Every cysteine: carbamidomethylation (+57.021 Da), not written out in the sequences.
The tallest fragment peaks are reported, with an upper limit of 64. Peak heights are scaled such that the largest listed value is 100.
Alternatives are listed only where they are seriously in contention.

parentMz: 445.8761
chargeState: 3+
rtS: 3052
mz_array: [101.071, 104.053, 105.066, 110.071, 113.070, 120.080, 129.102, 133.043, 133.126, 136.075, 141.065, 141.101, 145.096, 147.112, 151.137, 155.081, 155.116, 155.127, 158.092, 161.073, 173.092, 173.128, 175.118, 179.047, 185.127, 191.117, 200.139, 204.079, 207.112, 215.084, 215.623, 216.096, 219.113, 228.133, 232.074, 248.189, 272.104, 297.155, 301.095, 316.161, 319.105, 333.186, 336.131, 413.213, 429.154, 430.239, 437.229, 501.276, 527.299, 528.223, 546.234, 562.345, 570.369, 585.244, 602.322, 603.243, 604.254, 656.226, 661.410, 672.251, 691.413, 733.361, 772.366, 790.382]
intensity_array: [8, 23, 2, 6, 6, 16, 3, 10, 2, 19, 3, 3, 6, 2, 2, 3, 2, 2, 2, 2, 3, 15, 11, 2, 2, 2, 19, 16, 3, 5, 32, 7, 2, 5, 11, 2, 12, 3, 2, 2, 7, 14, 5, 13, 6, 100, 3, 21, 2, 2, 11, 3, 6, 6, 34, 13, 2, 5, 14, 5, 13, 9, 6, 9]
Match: CASQVGMTAPGTR - secure
Calculated monoisotopic mass: 1334.6071 Da
Precursor mass error: -0.5 ppm
Protein's organism: Homo sapiens
Ion assignments: 101.07: Q immonium, 104.05: M immonium, 133.04: a1, 145.10: int. TA-CO, 155.08: int. PG, 158.09: y1-NH3, 173.09: int. TA, 175.12: y1, 200.14: int. QV-CO, 204.08: a2, 207.11: y4-NH3^2+, 215.62: y4^2+, 216.10: int. SQ, 228.13: int. QV, 232.07: b2, 301.10: b3-H2O, 316.16: y3-NH3, 319.11: b3, 333.19: y3, 413.21: y4-NH3, 429.15: b4-H2O, 430.24: y4, 501.28: y5, 528.22: b5-H2O, 546.23: b5, 585.24: b6-H2O, 602.32: y6, 733.36: y7, 772.37: y8-H2O, 790.38: y8

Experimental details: Species sampled: Homo sapiens. Sample conditions: material: cultured cells; method: SILAC triplex (light, medium, heavy), Q Exactive HCD DDA; mixed cell types: embryonic stem cells, embryonic stem cell-derived MSC, bone marrow-derived MSC; extract: cytosolic protein fraction; fraction: 11. The peptides result from digestion with trypsin. The data were collected using HCD fragmentation.